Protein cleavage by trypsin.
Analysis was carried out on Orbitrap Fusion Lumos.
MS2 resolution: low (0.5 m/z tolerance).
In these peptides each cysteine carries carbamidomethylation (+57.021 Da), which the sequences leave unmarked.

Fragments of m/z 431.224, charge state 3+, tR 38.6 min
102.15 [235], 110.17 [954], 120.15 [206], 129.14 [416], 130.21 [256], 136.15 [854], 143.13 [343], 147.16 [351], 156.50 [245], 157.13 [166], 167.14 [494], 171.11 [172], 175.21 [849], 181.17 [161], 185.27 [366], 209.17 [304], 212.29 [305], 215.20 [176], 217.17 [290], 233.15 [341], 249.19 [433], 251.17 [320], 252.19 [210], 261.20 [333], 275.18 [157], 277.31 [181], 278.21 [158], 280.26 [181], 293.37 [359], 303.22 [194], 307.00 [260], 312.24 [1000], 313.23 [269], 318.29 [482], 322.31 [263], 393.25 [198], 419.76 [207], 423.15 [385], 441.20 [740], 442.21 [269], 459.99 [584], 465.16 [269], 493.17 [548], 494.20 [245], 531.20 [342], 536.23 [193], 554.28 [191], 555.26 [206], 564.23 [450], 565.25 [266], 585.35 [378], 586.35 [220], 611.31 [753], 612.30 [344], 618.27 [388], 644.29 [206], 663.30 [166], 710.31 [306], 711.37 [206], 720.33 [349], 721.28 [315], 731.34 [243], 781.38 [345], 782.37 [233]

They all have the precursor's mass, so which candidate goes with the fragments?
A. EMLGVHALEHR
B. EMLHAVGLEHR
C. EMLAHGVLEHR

B fits best.

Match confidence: 99%
Peak assignments: 110.17 [imm(H)]; 157.13 [y1-H2O+]; 175.21 [y1+]; 233.15 [a2+]; 261.20 [b2+ or y7+++]; 312.24 [y2+]; 441.20 [y3+]; 442.21 [y3+ 13C]; 459.99 [y8++]; 493.17 [b4-H2O+]; 494.20 [b4-H2O+ 13C]; 554.28 [y4+]; 611.31 [y5+]; 612.30 [y5+ 13C]; 663.30 [b6-H2O+]; 710.31 [y6+]; 781.38 [y7+]